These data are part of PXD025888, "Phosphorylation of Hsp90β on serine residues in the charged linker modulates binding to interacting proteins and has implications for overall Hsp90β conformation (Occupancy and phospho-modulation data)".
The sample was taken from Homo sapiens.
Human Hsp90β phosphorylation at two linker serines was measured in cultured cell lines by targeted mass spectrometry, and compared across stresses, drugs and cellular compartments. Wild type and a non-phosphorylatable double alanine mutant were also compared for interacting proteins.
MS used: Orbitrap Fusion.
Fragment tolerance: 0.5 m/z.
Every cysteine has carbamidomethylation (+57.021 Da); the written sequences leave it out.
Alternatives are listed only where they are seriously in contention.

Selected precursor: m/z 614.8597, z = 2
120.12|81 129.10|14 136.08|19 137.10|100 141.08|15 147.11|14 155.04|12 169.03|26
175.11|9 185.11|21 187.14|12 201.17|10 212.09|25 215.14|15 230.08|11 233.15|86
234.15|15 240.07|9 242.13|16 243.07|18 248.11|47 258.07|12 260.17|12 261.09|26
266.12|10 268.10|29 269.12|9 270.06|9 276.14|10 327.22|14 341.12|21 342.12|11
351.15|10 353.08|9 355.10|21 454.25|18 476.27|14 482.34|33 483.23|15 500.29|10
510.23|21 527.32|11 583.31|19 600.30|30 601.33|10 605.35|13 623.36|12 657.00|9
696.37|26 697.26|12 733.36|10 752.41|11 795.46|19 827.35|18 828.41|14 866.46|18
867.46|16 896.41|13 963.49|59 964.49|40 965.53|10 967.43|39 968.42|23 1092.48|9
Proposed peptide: K[+8.0142]EPAVLELEGK[+8.0142], probability 99%
Modifications: a heavy SILAC label on K1 and a heavy SILAC label on K11
Share of listed intensity explained: 35%
Protein match: Adenylyl cyclase-associated protein 1 (CAP1, Q01518)
Residues: 317-327
Species: Homo sapiens
Marked peaks:
y(1)-H2O 137.10
y(1) 155.04
y(2) 212.09
b(2)-H2O 248.11
b(2) 266.12
y(3) 341.12
y(4) 454.25
y(9)++ 482.34
y(5) 583.31
y(6) 696.37
y(6) 13C 697.26
y(7) 795.46
y(8) 866.46
y(9) 963.49
y(9) 13C 964.49
y(10) 1092.48